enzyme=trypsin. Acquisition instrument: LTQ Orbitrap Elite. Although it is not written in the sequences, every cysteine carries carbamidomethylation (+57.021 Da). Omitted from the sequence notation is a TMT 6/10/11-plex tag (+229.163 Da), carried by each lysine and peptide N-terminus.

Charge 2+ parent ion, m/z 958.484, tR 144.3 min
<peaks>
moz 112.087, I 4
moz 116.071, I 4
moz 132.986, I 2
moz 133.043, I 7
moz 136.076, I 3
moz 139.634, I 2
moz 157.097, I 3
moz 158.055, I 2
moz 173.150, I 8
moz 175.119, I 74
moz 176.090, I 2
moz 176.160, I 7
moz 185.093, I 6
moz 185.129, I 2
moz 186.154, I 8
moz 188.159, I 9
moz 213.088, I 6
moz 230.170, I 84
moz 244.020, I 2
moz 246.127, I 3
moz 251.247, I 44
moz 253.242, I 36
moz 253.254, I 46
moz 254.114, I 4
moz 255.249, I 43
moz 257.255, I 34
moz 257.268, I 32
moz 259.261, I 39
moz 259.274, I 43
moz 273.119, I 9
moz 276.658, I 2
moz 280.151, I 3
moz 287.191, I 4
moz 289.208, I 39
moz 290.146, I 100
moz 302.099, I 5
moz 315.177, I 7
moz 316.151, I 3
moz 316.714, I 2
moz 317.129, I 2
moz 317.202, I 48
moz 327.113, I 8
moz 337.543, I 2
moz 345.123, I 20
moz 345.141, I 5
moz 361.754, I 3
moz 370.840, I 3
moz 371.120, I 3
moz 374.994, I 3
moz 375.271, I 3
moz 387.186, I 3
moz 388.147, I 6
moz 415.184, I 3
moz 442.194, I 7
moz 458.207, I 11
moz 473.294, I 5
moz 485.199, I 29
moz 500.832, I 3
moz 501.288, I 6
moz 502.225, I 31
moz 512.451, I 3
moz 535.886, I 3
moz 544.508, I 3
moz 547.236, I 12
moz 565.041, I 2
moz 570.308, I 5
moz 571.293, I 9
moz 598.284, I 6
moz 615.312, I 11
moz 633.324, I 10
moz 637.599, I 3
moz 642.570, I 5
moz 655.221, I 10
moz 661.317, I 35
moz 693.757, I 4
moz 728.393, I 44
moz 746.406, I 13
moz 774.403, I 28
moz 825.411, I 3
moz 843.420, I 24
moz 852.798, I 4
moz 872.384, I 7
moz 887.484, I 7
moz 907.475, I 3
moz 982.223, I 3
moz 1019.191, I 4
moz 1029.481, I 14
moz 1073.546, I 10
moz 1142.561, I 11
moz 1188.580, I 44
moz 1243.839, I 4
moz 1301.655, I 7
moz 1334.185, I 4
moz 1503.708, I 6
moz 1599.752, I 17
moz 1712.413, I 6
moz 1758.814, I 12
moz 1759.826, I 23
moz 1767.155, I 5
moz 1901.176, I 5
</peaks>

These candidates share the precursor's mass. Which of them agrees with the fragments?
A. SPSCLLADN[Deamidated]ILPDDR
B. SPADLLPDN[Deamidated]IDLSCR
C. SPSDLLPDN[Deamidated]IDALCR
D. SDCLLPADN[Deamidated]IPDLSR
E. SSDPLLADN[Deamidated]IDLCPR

Answer: A

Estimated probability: 0.99
Assignments:
175.119 → y1
290.146 → y2
502.225 → y4
615.312 → y5
728.393 → y6
843.420 → y7
1029.481 → y9
1142.561 → y10
1599.752 → y14
317.202 → b1
501.288 → b3
661.317 → b4
774.403 → b5
887.484 → b6
1073.546 → b8
1188.580 → b9
1301.655 → b10
273.119 → y2-NH3
388.147 → y3-NH3
485.199 → y4-NH3
598.284 → y5-NH3
825.411 → y7-H2O
289.208 → a1
473.294 → a3
633.324 → a4
746.406 → a5
157.097 → PS-CO internal
185.093 → PS internal
185.129 → LA internal
213.088 → PD internal
302.099 → ADN[Deamidated] internal
327.113 → PSC-H2O internal
345.123 → PSC internal
415.184 → LADN[Deamidated] internal
458.207 → PSCL internal
571.293 → PSCLL internal
112.087 → imm R-NH3
133.043 → imm C(cam)
230.170 → whole tag